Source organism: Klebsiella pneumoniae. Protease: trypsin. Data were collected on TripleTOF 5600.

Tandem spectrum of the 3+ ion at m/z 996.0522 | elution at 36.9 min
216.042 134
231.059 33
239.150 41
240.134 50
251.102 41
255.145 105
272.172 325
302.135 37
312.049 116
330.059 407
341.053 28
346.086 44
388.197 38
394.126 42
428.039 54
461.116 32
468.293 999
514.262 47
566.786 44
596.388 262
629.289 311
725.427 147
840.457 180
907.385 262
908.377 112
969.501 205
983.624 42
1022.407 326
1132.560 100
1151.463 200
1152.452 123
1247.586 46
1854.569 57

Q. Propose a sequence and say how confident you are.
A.
* VREEDYDDEY[Phospho]DDDDYEDEKPVPR [secure, 99%]

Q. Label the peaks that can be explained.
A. 272.172 [y2] | 468.293 [y4] | 596.388 [y5] | 725.427 [y6] | 840.457 [y7] | 969.501 [y8] | 1132.560 [y9] | 566.786 [y9^2] | 1247.586 [y10] | 514.262 [b4] | 629.289 [b5] | 907.385 [b7] | 1022.407 [b8] | 255.145 [y2-NH3] | 239.150 [b2-NH3] | 231.059 [internal DD] | 346.086 [internal DDD] | 394.126 [internal DYD] | 461.116 [internal DDDD] | 216.042 [imm(Y(ph))]

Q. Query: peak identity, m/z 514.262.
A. That's b4 at m/z 514.262, in other words the first 4 residues (VREE), charge 1+.

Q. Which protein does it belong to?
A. Penicillin-binding protein 1B (mrcB, A0A378CES9), residues 28 to 50; number of other genes with the same peptide: 6.